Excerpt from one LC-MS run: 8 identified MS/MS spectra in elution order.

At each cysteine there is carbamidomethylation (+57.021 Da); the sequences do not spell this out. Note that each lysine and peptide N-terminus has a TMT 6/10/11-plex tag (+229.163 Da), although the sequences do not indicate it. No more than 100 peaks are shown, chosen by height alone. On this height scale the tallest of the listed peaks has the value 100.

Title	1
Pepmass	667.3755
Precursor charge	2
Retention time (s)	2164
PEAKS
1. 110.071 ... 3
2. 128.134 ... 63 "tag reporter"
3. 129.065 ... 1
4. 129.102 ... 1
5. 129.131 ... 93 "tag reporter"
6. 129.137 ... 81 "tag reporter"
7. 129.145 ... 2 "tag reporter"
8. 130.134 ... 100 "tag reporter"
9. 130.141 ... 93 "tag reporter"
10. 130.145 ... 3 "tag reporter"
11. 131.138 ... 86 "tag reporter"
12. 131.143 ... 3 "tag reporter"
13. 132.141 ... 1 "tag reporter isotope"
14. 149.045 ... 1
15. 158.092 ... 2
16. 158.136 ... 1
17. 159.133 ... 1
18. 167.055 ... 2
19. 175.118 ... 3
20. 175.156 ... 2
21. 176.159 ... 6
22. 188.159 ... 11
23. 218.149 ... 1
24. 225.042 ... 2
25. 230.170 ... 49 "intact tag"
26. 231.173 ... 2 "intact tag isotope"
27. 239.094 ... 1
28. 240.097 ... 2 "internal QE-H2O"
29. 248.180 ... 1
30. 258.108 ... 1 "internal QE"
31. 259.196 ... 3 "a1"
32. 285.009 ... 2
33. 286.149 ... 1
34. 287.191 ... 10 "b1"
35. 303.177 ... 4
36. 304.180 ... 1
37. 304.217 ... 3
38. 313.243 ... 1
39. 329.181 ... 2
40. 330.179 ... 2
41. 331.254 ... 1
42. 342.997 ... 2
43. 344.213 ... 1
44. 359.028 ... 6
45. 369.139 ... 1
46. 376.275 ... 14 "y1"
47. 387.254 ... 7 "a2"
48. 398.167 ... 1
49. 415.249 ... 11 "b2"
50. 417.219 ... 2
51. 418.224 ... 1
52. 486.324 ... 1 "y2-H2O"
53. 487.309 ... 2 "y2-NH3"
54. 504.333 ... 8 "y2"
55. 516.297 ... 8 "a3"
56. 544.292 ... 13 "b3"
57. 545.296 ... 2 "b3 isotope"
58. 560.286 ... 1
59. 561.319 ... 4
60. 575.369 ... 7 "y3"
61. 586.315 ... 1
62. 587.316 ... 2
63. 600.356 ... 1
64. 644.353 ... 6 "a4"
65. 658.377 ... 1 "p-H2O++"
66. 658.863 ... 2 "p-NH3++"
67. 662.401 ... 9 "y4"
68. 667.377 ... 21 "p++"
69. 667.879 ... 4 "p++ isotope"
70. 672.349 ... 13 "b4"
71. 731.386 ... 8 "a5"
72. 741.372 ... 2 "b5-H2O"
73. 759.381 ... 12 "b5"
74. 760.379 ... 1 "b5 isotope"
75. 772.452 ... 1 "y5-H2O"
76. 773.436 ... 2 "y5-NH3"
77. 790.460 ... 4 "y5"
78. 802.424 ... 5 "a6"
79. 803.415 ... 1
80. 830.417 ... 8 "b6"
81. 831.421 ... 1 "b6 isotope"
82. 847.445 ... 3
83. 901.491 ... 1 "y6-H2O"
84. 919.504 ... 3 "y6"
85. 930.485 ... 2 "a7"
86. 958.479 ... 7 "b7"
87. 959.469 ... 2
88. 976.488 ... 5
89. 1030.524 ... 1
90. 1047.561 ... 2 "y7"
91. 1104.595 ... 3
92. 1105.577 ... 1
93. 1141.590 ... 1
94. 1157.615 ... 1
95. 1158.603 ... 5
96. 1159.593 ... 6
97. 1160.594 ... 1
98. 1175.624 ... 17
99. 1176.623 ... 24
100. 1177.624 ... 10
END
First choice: GQEQSAQK
How sure: almost certain, 99%
Next best: none
Matched intensity: 83%; Species: Homo sapiens; Neutral mass: 1332.736 Da

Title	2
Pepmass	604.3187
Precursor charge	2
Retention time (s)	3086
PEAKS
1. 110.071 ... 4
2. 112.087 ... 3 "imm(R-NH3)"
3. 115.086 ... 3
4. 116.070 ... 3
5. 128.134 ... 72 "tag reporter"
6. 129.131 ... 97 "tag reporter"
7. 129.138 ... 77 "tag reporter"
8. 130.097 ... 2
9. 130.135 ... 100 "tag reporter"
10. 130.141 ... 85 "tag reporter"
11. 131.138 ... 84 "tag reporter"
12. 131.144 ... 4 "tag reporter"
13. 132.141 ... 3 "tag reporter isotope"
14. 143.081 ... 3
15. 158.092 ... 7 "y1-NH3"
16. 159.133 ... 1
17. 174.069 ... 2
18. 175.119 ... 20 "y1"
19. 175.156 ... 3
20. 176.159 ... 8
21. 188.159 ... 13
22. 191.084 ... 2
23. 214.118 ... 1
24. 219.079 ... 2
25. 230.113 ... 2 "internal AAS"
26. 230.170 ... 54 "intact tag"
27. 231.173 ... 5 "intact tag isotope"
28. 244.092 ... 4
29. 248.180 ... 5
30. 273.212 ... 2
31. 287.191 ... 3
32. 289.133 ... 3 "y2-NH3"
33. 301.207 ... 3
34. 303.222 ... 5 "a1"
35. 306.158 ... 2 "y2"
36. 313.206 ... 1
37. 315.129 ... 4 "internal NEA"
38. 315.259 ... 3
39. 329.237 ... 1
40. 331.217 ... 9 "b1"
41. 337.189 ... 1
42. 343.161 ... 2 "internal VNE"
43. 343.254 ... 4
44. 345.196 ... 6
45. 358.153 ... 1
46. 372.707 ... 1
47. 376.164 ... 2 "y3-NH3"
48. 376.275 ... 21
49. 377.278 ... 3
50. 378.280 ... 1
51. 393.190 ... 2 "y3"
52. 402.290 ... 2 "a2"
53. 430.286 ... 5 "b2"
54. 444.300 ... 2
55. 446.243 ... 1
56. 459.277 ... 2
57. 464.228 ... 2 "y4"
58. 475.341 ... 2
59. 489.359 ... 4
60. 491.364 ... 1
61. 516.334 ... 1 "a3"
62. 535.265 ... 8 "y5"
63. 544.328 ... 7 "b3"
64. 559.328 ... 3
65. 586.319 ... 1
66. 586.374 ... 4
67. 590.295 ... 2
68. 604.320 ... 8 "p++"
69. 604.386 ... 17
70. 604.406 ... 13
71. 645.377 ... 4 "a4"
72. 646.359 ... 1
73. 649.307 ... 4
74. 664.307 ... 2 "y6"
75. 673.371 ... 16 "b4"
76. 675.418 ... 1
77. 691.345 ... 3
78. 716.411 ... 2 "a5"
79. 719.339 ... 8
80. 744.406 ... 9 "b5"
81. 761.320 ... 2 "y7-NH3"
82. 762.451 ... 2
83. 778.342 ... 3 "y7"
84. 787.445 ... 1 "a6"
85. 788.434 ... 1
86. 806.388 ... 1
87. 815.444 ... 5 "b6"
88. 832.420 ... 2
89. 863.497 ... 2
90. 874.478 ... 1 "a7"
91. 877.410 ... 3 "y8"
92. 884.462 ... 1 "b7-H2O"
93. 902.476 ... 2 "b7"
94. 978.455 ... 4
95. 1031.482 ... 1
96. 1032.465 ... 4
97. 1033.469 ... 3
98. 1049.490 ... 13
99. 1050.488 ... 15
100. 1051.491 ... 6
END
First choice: TVNEAASMR
How sure: almost certain, 99%
Next best: none
Matched intensity: 76%; Species: Homo sapiens; Neutral mass: 1206.623 Da

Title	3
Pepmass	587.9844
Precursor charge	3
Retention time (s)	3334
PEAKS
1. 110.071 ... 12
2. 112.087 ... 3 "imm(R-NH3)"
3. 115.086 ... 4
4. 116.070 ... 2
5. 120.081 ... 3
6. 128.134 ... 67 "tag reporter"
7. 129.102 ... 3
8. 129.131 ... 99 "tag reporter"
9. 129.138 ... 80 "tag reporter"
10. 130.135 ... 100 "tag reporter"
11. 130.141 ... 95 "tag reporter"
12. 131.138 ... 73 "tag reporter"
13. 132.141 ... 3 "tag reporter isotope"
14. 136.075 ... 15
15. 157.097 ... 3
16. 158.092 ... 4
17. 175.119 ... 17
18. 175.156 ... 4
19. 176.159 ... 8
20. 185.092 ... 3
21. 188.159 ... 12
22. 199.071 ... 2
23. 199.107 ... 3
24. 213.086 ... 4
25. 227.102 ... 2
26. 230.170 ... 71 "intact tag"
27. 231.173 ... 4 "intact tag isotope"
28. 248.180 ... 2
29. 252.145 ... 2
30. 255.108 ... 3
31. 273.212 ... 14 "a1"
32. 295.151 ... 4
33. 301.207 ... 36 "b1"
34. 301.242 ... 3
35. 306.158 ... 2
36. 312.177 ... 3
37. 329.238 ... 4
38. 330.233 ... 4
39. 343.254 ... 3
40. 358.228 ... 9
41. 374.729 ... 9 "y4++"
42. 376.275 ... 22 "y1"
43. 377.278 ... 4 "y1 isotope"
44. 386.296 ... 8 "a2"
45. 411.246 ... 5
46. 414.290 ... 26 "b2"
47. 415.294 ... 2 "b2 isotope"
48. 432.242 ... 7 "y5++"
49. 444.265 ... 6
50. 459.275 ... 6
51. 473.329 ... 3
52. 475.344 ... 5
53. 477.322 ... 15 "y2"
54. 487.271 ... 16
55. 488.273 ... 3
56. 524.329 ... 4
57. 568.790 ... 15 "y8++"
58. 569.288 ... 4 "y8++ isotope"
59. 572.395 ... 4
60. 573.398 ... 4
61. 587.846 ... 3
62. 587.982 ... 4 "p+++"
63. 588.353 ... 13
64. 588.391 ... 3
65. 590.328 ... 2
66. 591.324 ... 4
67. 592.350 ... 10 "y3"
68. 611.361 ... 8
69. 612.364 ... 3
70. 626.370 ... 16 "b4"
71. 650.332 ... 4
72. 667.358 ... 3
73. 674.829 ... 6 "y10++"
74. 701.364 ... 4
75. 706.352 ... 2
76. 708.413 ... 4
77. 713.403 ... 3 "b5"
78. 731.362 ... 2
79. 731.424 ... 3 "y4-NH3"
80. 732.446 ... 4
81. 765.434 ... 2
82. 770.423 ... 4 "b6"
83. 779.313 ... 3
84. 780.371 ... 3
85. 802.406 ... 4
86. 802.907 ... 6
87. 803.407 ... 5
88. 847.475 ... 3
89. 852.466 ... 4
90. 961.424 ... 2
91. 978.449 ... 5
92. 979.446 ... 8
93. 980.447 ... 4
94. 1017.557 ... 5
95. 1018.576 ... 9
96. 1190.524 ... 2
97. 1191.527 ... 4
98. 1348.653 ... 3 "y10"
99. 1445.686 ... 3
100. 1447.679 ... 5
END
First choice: ALPDSGEDRDTK
How sure: almost certain, 99%
Next best: none
Matched intensity: 71%; Species: Homo sapiens; Neutral mass: 1760.931 Da

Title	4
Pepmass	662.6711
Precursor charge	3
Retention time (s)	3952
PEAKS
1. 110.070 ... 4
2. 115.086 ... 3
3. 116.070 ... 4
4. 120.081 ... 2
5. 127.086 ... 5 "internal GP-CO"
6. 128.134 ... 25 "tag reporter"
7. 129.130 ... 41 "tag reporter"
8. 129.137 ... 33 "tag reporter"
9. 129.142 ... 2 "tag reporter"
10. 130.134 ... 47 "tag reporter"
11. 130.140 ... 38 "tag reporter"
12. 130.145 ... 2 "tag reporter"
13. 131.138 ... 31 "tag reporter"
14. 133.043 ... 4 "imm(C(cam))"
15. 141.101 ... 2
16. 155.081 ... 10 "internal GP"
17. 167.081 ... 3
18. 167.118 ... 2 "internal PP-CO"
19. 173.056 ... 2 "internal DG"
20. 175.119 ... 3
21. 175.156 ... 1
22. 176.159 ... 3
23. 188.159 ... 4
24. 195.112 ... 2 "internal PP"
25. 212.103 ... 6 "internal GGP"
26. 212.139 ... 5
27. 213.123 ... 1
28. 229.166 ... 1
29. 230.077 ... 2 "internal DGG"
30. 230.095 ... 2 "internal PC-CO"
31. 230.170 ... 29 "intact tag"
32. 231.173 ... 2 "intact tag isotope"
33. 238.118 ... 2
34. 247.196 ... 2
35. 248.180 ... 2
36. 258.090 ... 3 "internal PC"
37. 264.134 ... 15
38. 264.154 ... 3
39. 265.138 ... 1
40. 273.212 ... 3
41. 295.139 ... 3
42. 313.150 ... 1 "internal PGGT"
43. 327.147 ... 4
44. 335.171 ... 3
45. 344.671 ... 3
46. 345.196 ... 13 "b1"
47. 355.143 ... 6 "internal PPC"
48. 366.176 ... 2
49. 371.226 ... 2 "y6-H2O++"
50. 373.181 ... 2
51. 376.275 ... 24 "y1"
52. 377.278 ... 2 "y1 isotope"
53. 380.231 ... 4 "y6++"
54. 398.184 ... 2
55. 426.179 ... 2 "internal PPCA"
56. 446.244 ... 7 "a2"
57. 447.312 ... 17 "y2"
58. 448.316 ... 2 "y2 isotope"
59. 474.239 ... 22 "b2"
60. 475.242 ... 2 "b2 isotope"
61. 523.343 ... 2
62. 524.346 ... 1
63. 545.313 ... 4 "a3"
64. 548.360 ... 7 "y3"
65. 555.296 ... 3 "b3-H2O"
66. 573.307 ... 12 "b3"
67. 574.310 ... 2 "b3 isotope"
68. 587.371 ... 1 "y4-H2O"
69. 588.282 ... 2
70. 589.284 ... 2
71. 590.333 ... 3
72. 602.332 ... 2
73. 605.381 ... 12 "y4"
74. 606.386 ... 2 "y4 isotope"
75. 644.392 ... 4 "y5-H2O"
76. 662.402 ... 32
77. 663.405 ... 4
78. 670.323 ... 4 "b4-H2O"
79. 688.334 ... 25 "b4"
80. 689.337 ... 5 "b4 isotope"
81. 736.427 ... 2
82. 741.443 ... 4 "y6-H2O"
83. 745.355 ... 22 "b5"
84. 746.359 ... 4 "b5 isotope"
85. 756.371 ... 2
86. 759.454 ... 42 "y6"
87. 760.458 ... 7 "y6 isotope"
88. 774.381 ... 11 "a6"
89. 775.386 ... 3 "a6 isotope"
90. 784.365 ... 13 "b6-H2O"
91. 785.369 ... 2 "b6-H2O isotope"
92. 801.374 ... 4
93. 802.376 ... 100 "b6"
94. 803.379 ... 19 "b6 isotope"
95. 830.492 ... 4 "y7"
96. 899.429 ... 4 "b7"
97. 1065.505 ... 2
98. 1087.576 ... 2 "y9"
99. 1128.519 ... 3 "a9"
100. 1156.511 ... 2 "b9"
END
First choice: DEVDGGPPCAPGGTAK
How sure: almost certain, 99%
Next best: none
Matched intensity: 83%; Species: Homo sapiens; Neutral mass: 1984.991 Da

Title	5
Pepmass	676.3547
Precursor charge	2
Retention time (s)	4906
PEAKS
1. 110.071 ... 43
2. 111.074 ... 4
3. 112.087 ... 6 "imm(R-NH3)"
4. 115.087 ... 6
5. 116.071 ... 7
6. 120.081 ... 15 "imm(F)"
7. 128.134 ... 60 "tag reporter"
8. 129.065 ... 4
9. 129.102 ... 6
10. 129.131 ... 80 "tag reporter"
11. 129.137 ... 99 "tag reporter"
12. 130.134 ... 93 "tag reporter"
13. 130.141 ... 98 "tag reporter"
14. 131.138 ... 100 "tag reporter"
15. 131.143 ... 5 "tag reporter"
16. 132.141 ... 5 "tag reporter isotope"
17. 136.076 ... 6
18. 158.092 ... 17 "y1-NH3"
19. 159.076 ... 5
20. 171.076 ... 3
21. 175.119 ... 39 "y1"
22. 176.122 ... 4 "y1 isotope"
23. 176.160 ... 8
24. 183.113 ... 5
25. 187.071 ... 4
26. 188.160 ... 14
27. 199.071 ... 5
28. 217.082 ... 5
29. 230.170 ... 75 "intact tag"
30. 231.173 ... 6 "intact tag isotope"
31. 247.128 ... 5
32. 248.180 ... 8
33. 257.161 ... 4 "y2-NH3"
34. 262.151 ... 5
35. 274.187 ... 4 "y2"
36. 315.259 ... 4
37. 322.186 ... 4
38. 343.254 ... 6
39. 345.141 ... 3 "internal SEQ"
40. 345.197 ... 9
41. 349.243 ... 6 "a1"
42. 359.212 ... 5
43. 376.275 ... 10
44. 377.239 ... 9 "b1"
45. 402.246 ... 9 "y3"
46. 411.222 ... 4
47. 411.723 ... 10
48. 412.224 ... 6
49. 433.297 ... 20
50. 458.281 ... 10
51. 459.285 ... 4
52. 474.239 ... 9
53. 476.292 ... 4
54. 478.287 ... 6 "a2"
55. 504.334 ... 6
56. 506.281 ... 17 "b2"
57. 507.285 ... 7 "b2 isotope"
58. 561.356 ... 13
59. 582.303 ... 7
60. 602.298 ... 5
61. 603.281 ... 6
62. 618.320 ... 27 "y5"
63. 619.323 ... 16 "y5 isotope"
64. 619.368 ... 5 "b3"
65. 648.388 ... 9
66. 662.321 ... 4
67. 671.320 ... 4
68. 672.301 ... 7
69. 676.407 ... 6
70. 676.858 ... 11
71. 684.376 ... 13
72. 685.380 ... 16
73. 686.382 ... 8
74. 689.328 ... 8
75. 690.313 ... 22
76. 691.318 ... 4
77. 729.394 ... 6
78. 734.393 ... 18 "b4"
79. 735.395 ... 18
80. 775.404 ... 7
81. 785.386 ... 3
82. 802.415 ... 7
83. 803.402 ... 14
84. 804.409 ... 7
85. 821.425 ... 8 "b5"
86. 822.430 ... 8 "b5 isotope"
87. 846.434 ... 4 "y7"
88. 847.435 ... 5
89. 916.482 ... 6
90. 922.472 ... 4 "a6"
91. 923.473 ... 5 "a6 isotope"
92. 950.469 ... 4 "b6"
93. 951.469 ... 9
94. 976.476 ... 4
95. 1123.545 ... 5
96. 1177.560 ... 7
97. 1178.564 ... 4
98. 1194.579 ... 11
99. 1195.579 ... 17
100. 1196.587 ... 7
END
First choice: FELDSEQVR
How sure: almost certain, 99%
Next best: none
Matched intensity: 62%; Species: Homo sapiens; Neutral mass: 1350.695 Da

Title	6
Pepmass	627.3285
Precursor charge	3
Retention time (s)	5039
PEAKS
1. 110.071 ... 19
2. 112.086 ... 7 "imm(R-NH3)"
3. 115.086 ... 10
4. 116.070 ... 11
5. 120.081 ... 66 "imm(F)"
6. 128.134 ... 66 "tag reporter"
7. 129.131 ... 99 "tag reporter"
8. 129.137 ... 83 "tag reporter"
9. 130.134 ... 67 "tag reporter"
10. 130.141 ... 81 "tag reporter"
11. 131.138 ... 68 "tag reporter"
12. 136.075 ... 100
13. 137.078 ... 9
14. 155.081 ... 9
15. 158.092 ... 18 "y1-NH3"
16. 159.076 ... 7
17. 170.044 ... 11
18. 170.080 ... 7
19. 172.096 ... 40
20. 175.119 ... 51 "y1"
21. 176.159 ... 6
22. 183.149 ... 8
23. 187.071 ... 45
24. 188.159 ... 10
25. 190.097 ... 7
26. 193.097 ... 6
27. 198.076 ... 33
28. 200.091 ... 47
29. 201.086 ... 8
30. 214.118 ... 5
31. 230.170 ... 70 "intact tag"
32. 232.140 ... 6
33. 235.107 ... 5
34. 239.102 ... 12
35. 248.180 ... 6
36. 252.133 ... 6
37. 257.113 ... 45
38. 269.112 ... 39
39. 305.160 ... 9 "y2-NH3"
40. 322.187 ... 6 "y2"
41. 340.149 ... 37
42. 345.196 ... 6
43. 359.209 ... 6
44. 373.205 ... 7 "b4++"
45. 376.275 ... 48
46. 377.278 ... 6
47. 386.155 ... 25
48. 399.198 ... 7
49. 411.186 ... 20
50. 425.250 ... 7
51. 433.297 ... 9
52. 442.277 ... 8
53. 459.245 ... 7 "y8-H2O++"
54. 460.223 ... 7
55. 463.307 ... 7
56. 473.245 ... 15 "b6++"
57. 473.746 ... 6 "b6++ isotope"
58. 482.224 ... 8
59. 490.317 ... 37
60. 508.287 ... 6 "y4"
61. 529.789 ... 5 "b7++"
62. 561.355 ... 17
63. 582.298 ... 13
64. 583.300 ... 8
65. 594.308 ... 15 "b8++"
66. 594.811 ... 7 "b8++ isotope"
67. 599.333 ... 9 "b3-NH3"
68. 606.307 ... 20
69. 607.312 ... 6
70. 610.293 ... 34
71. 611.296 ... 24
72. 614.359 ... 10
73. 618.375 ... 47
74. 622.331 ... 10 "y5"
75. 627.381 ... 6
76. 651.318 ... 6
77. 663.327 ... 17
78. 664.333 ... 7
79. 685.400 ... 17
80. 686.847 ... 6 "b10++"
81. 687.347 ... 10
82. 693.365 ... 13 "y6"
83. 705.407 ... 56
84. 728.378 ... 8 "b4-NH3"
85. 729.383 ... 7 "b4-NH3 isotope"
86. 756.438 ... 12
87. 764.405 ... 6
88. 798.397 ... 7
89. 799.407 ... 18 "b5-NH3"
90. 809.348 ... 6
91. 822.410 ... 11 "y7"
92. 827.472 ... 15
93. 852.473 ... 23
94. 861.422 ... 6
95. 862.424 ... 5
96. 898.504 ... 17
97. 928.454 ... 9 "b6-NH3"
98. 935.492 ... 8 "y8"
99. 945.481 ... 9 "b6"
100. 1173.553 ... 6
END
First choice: TREEAELEANSVFR
How sure: almost certain, 99%
Next best: none
Matched intensity: 43%; Species: Homo sapiens; Neutral mass: 1878.964 Da

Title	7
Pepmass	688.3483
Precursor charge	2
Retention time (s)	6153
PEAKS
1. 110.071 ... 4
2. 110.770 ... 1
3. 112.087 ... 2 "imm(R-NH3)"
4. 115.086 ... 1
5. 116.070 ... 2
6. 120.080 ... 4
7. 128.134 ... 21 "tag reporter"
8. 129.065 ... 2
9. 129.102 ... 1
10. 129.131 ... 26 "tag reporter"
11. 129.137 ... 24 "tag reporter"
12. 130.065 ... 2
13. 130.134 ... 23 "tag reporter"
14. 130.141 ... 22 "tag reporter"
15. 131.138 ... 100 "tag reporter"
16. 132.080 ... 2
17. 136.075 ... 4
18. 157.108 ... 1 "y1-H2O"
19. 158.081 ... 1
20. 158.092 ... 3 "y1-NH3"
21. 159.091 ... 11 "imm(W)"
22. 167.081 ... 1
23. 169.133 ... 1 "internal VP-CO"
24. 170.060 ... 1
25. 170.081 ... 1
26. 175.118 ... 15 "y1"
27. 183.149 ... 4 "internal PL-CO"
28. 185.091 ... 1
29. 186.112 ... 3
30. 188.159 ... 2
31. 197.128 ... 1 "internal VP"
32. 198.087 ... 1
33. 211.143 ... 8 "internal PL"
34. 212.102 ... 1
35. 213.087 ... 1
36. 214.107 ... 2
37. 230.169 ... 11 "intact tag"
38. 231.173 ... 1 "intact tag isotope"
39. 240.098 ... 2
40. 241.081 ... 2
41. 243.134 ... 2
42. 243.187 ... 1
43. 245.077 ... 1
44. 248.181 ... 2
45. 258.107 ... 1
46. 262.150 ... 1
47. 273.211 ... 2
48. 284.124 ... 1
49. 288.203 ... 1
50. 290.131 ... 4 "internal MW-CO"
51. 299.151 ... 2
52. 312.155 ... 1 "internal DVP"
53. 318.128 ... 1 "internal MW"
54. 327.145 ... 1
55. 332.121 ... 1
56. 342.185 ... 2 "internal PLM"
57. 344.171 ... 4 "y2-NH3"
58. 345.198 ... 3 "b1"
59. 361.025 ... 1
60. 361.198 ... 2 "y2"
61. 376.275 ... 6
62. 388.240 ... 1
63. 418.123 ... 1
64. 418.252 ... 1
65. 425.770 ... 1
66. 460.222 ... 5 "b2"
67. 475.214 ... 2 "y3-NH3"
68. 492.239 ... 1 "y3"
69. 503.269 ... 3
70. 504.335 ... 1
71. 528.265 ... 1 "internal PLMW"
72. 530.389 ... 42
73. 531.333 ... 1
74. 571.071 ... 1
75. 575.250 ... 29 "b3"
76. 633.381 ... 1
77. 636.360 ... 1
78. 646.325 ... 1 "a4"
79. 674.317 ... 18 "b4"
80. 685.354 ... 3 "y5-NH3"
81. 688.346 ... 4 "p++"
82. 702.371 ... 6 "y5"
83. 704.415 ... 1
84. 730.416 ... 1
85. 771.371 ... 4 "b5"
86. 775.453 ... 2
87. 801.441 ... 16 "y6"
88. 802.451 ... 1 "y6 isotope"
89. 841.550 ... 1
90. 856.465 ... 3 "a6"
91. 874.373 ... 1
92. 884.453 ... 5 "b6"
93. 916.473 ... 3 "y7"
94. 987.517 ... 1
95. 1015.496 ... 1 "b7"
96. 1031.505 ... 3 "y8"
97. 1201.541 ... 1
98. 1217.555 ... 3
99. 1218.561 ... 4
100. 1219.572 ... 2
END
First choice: DDDVPLMWR
How sure: almost certain, 99%
Next best: none
Matched intensity: 75%; Species: Homo sapiens; Neutral mass: 1374.682 Da

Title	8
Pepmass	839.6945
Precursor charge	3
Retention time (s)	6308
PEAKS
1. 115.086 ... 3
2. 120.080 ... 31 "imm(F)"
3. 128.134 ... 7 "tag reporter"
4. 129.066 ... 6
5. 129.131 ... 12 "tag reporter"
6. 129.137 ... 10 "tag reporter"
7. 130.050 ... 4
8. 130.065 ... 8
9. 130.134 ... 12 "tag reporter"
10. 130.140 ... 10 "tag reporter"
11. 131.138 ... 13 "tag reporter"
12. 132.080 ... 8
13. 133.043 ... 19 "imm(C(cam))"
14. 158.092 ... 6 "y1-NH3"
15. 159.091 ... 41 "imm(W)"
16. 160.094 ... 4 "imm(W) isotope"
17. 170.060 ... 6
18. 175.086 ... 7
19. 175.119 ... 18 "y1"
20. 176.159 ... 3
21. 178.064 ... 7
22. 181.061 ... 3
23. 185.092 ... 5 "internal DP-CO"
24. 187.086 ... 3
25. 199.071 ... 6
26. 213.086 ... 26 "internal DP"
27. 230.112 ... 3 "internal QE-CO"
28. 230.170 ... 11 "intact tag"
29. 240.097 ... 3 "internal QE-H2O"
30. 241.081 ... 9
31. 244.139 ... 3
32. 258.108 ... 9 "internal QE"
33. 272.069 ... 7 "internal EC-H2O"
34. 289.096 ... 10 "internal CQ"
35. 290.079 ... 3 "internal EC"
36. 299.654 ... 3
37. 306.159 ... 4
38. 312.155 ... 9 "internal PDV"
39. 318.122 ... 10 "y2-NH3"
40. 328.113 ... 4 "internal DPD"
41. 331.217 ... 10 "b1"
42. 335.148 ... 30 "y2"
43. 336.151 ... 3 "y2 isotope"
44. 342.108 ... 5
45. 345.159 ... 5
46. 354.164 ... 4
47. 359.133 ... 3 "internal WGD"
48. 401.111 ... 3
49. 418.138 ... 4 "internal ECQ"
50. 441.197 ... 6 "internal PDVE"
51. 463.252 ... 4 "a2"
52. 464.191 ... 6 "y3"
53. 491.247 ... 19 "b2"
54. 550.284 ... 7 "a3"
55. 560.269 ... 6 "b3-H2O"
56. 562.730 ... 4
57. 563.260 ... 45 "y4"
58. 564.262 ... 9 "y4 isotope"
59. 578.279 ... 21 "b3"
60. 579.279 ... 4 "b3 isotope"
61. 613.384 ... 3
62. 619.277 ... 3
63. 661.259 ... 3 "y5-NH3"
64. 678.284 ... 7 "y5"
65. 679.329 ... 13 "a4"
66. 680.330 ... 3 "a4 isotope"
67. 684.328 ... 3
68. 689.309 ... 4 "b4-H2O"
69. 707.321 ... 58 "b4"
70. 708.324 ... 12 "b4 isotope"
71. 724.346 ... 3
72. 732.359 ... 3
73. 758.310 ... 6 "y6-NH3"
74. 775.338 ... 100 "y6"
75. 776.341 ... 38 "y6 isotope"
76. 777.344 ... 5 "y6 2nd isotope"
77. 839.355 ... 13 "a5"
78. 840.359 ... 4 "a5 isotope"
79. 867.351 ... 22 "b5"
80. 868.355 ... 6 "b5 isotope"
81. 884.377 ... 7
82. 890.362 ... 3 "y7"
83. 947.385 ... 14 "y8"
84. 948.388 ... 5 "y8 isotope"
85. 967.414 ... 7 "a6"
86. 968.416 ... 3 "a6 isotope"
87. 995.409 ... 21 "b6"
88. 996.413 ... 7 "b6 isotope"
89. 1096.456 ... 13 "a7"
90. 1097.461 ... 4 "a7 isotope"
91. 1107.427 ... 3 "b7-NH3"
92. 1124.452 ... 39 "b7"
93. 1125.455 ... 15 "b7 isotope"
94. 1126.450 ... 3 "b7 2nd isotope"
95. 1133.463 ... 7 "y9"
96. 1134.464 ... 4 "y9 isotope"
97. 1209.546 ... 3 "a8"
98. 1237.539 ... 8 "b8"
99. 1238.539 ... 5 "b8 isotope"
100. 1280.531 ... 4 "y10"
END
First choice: TCSECQELFWGDPDVECR
How sure: almost certain, 99%
Next best: none
Matched intensity: 88%; Species: Homo sapiens; Neutral mass: 2516.062 Da

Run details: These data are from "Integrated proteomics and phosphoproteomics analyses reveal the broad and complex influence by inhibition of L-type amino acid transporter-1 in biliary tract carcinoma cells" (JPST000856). The sample analysed here came from Homo sapiens. The sample: strain: KKU-100; material: biliary tract cancer cells; extract: whole proteome. Proteins were subjected to digestion with trypsin. For these measurements the instrument was Q Exactive.